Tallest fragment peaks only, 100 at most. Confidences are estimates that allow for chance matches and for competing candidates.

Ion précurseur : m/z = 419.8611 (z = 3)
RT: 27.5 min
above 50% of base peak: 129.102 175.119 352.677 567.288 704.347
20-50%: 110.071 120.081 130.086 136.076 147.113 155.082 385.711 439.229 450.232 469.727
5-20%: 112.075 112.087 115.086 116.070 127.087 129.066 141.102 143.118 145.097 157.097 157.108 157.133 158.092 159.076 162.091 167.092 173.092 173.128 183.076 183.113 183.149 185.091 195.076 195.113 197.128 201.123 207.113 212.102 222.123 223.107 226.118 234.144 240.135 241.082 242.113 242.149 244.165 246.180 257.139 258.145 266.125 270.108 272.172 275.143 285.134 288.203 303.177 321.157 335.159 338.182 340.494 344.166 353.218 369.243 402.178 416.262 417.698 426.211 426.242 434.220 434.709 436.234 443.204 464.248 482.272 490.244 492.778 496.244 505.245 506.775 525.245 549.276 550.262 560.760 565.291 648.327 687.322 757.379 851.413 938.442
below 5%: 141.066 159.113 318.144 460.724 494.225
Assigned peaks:
175.12,y1 +R
338.18,y2 +Y
439.23,y3 +T
567.29,y4 +Q
704.35,y5 +H
352.68,y5^2
851.41,y6 +F
426.21,y6^2
938.44,y7 +S
469.73,y7^2
505.25,y8^2 +A
157.11,y1-H2O
158.09,y1-NH3
321.16,y2-NH3
549.28,y4-H2O
550.26,y4-NH3
275.14,y4-H2O^2
687.32,y5-NH3
344.17,y5-NH3^2
417.70,y6-NH3^2
460.72,y7-H2O^2
496.24,y8-H2O^2
185.09,b2-CH4SO
141.07,AS-H2O internal
145.10,TA-CO internal
155.08,TA-H2O internal
159.08,AS internal
173.09,TA internal
257.14,FH-CO internal
266.13,HQ internal
285.13,FH internal
443.20,ASFH internal
110.07,Imm-H
112.09,Imm-R-NH3
120.08,Imm-F
136.08,Imm-Y
Top hit: M(ox)TASFHQTYR (very strong, 99%)
Mods: oxidation on M1
Error: +0.5 ppm
Cleavages seen: 8 of 9
Source protein: Perforin-1 (PRF1, P14222)

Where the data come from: Sampled organism(s): Homo sapiens. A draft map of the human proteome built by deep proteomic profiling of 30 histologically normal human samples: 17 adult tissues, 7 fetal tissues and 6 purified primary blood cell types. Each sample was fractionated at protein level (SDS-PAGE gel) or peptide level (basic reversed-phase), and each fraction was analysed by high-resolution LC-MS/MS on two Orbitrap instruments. Sample conditions: clinical group: histologically normal; time: adult; material: CD8+ T cells; extract: SDS-PAGE gel protein fractionation; method: gel fractionation, LTQ Orbitrap Elite; fraction: 14. Digestion: trypsin. Frag. method: HCD.